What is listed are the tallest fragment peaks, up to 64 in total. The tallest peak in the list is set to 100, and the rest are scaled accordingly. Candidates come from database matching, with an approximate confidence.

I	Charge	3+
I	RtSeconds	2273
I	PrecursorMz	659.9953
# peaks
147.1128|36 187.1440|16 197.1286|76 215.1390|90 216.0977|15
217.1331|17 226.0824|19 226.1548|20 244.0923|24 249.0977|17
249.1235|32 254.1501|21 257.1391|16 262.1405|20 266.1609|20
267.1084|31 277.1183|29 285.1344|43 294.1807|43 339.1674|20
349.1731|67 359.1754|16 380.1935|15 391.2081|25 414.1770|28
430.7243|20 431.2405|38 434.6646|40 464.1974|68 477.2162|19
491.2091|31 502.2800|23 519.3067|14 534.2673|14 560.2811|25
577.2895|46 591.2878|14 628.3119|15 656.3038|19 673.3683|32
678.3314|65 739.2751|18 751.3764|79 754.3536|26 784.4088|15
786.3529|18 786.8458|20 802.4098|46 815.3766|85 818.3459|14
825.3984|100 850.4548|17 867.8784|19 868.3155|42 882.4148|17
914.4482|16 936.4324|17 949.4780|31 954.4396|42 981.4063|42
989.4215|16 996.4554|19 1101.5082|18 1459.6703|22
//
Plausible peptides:
- (+26.02)-LNHKPFNFEFTIDSDK (confidence 85%)
- another sequence or form (confidence 15%)
Modifications: an acetaldehyde adduct on the N-terminus
Species: Drosophila melanogaster
Measured neutral mass: 1976.964 Da
Peaks accounted for: y1 (147.11) | a2 (226.15) | b2 (254.15) | y2 (262.14) | y3 (349.17) | b3 (391.21) | b7-17^2 (430.72) | y4 (464.20) | b4-17 (502.28) | b4 (519.31) | y5 (577.29) | y6 (678.33) | y7 (825.40) | y8-18 (936.43) | y8 (954.44) | y9 (1101.51) | y12 (1459.67)

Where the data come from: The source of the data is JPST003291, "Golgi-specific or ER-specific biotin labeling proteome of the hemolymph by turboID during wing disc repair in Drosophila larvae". Sample: Drosophila melanogaster. Sample details: material: larval hemolymph; genotype: fat body Mgat2-V5-TurboID (Golgi-targeted); treatment: wing disc ablation. Proteolytic enzyme: trypsin. Run on Q Exactive, fragmented with HCD.